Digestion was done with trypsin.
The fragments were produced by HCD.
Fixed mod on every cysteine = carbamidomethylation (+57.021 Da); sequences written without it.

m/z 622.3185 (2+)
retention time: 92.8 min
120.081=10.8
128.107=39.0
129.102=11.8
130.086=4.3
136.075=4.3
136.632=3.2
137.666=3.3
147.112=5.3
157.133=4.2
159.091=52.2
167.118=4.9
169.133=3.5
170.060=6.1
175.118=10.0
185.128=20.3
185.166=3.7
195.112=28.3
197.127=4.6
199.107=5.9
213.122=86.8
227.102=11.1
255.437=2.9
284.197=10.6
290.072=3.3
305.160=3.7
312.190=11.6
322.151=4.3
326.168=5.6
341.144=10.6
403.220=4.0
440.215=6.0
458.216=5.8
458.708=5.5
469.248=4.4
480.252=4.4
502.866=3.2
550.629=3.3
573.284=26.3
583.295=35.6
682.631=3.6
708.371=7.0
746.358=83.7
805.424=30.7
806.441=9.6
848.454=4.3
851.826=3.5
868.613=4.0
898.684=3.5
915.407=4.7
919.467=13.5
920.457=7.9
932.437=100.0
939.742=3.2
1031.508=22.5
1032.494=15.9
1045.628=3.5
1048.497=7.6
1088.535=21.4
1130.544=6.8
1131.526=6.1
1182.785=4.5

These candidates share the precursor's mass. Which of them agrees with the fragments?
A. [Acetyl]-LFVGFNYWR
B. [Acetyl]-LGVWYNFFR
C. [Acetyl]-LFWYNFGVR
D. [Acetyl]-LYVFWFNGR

B ([Acetyl]-LGVWYNFFR). Matching b and y ions: 2 for A, 9 for B, 2 for C and 2 for D.

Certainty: firm, 99%
Peak identities: y1+ at 175.118, y3+ at 469.248, y4+ at 583.295, y5+ at 746.358, y6+ at 932.437, y7+ at 1031.508, y8+ at 1088.535, b2+ at 213.122, b3+ at 312.190, y2-NH3+ at 305.160, y6-NH3+ at 915.407, b2-H2O+ at 195.112, a1+ at 128.107, a2+ at 185.128, a3+ at 284.197, immonium F at 120.081, immonium Y at 136.075, immonium W at 159.091